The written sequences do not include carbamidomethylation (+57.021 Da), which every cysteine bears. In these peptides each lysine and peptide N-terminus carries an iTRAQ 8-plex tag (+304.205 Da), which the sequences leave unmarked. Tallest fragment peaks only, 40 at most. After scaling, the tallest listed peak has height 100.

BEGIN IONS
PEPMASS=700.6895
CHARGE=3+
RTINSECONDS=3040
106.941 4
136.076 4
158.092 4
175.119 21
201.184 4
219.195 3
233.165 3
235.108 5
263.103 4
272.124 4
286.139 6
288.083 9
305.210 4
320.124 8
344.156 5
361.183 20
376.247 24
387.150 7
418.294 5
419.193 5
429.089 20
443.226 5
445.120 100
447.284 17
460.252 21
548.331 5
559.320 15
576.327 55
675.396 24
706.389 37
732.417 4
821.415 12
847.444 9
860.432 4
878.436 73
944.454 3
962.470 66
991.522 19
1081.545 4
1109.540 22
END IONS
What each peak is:
158.092	y1-17
175.119	y1
235.108	internal-DF-28
263.103	internal-DF
272.124	internal-VGD
286.139	internal-EVG
288.083	internal-GDD
305.210	whole tag
320.124	internal-GDF
344.156	y3-17
361.183	y3
376.247	b1
387.150	internal-VGDD
419.193	internal-GDFV
443.226	y4-17
447.284	b2
460.252	y4
548.331	a3
559.320	y5
576.327	b3
675.396	b4
706.389	y6
732.417	b5
821.415	y7
847.444	b6
860.432	y8-18
878.436	y8
944.454	b7-18
962.470	b7
991.522	y9
1081.545	a8
1109.540	b8
Likeliest peptide: AAEVGDDFLGDFVVGER
Assignment confidence: 99%
Mods: only the fixed ones
Molecular formula: C86[13C]7H142N23[15N]O31
Calculated monoisotopic mass: 2099.0478 Da
Error: -0.5 ppm
Bond coverage: 15 of 16
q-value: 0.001
Observed mass: 2099.047 Da

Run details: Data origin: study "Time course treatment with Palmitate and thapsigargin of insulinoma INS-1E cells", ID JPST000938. The sample originates from Rattus rattus. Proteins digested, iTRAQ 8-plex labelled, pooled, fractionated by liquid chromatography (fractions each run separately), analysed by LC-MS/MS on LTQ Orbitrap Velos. Protein cleavage by trypsin. Mass spectrometer LTQ Orbitrap Velos, fragmentation HCD.